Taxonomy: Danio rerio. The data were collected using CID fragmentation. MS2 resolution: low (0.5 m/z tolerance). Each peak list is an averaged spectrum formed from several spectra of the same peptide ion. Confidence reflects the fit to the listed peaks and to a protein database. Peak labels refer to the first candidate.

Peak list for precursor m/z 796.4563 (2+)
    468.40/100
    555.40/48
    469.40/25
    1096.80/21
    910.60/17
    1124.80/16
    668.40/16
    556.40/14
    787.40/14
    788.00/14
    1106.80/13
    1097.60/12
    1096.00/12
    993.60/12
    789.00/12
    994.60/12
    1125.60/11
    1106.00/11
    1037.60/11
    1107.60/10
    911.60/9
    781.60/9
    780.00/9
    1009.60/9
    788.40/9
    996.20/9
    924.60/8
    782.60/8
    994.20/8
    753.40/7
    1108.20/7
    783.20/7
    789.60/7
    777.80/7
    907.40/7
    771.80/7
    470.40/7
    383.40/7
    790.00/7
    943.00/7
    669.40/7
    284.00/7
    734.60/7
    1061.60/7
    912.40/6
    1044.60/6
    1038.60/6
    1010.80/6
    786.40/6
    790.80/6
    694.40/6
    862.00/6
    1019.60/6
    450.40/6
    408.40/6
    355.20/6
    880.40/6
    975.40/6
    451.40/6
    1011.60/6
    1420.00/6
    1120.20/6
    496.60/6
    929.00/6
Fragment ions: y4+ at 468.40; y5+ at 555.40; y6+ at 668.40; y7+ at 781.60; y8+ at 910.60; y9+ at 1009.60; y10+ at 1096.80; b9+ at 924.60; b10+ at 1037.60; b11+ at 1124.80; y4-H2O+ at 450.40; b10-H2O+ at 1019.60; b11-H2O+ at 1106.80; parent-H2O++ at 787.40; y4+ iso1 at 469.40; y5+ iso1 at 556.40; y6+ iso1 at 669.40; y8+ iso1 at 911.60; b10+ iso1 at 1038.60
Candidate sequences:
1. LPEGVSVELLSPPVR, 0.99
Chemical formula: C72H122N18O22
Theoretical neutral mass: 1590.8981 Da
Explained intensity: 51%